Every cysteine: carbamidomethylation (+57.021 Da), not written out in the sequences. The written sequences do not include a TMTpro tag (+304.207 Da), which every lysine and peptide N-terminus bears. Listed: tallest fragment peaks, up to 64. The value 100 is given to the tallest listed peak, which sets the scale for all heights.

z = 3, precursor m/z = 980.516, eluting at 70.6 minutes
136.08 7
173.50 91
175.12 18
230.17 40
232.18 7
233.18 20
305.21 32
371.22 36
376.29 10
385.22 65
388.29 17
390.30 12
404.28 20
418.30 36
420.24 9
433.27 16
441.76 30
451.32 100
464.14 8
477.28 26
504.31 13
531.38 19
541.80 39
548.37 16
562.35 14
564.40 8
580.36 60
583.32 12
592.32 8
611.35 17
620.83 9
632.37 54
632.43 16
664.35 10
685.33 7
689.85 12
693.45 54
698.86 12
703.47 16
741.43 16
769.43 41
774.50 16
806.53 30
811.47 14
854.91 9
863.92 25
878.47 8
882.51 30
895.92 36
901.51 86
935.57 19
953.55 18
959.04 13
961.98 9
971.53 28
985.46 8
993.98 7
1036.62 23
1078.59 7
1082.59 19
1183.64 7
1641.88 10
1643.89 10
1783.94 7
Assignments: 451.32 [y1 +K]; 580.36 [y2 +E]; 693.45 [y3 +L]; 806.53 [y4 +L]; 935.57 [y5 +E]; 1036.62 [y6 +T]; 433.27 [b1 +Q]; 504.31 [b2 +A]; 632.37 [b3 +Q]; 769.43 [b4 +H]; 385.22 [b4++]; 882.51 [b5 +L]; 441.76 [b5++]; 953.55 [b6 +A]; 477.28 [b6++]; 1082.59 [b7 +E]; 541.80 [b7++]; 1183.64 [b8 +T]; 592.32 [b8++]; 620.83 [b9++ +G]; 664.35 [b10++ +S]; 895.92 [b14++]; 562.35 [y2-H2O]; 583.32 [b8-H2O++]; 698.86 [b11-H2O++]; 741.43 [a4]; 464.14 [internal SM[Oxidation]ND]; 305.21 [whole tag]
Proposed peptides:
#1 QAQHLAETGSSM[Oxidation]NDLTELLEK	near certain
Modifications: oxidation on M12; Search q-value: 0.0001; Precursor neutral mass: 2938.526 Da; Stretches of unproven order: S11-D14

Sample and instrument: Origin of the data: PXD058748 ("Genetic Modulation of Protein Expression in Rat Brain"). The material is from Rattus norvegicus. Experimental condition: material: whole brain. Proteins were cut into peptides with trypsin. Acquisition details: instrument Orbitrap Fusion, fragmentation HCD.